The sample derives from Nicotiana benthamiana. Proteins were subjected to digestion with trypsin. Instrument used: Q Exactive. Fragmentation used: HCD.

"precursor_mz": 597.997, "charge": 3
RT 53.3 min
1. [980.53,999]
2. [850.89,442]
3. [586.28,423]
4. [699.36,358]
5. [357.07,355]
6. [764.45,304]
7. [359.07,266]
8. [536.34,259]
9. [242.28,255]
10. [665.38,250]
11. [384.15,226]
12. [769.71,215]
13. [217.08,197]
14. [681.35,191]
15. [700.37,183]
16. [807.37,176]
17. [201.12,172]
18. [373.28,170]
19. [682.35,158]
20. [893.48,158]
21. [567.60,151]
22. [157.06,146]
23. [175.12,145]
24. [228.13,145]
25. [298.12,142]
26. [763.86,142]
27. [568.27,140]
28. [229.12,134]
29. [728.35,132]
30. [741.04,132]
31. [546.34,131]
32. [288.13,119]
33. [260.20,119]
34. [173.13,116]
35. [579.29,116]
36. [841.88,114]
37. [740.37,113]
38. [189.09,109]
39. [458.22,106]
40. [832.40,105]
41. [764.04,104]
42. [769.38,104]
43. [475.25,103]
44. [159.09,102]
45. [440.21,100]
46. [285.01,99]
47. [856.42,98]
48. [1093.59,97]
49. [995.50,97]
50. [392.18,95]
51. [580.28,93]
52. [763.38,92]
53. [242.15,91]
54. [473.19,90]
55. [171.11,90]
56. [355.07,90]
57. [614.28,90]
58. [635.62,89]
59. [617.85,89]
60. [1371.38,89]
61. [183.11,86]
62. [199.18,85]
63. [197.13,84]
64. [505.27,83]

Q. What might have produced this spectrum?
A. LSQEQLLSEVEYLLK (secure)

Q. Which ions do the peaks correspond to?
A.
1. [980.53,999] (y8)
2. [850.89,442] (none)
3. [586.28,423] (b5)
4. [699.36,358] (b6)
5. [357.07,355] (none)
6. [764.45,304] (y6)
7. [359.07,266] (none)
8. [536.34,259] (y4)
9. [242.28,255] (none)
10. [665.38,250] (y5)
11. [384.15,226] (none)
12. [769.71,215] (none)
13. [217.08,197] (none)
14. [681.35,191] (b6-H2O)
15. [700.37,183] (none)
16. [807.37,176] (none)
17. [201.12,172] (b2)
18. [373.28,170] (y3)
19. [682.35,158] (b6-NH3)
20. [893.48,158] (y7)
21. [567.60,151] (none)
22. [157.06,146] (none)
23. [175.12,145] (none)
24. [228.13,145] (none)
25. [298.12,142] (none)
26. [763.86,142] (none)
27. [568.27,140] (b5-H2O)
28. [229.12,134] (none)
29. [728.35,132] (none)
30. [741.04,132] (none)
31. [546.34,131] (none)
32. [288.13,119] (none)
33. [260.20,119] (y2)
34. [173.13,116] (a2)
35. [579.29,116] (none)
36. [841.88,114] (none)
37. [740.37,113] (none)
38. [189.09,109] (none)
39. [458.22,106] (b4)
40. [832.40,105] (none)
41. [764.04,104] (none)
42. [769.38,104] (none)
43. [475.25,103] (none)
44. [159.09,102] (none)
45. [440.21,100] (b4-H2O)
46. [285.01,99] (none)
47. [856.42,98] (none)
48. [1093.59,97] (y9)
49. [995.50,97] (none)
50. [392.18,95] (VEY internal)
51. [580.28,93] (none)
52. [763.38,92] (none)
53. [242.15,91] (none)
54. [473.19,90] (SQEQ internal)
55. [171.11,90] (none)
56. [355.07,90] (none)
57. [614.28,90] (none)
58. [635.62,89] (none)
59. [617.85,89] (none)
60. [1371.38,89] (none)
61. [183.11,86] (b2-H2O)
62. [199.18,85] (none)
63. [197.13,84] (none)
64. [505.27,83] (VEYL internal)